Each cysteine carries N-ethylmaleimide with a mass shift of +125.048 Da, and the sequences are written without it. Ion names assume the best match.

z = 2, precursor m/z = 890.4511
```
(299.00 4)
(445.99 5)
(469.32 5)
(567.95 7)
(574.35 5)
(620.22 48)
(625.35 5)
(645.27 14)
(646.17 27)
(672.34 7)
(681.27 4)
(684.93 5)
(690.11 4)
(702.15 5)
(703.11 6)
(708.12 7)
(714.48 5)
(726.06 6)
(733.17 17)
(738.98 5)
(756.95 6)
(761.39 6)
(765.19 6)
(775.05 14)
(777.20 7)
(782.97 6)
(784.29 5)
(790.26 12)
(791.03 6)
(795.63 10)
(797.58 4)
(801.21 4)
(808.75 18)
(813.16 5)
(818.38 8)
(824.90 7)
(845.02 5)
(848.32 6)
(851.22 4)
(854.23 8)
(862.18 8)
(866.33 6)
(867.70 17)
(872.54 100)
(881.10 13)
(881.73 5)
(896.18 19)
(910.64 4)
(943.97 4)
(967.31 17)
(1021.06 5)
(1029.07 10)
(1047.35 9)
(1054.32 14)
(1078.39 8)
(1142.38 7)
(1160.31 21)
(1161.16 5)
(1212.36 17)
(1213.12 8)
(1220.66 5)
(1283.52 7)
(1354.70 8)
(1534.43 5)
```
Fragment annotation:
- 299.00: a2
- 567.95: b5
- 620.22: y5
- 708.12: b7-H2O
- 726.06: b7
- 733.17: y6
- 808.75: y15^2
- 813.16: b8
- 866.33: b9-H2O
- 881.10: precursor-H2O^2
- 896.18: y7
- 967.31: y8
- 1029.07: b10-H2O
- 1047.35: b10
- 1054.32: y9
- 1142.38: b11-H2O
- 1160.31: b11
- 1161.16: b11 iso1
- 1212.36: y11
- 1283.52: y12
- 1534.43: b14
Proposed peptides:
1) YYVAAGTSAYLPNYVK (prob. 99%)
Modified residues: none; Calculated mass: 1778.8879 Da; Precursor error: -0.2 ppm; Cleavages seen: 9 of 15; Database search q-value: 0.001; Precursor neutral mass: 1778.888 Da; Peptide ends: one end was not made by the enzyme; Order not shown by the fragments: Y2-A4, G6-T7, P12-Y14, V15-K16

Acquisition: For digestion, trypsin was used. The spectra come from Orbitrap Fusion Lumos, and fragmentation was by CID. The fragment scans are low resolution (about ±0.5 m/z).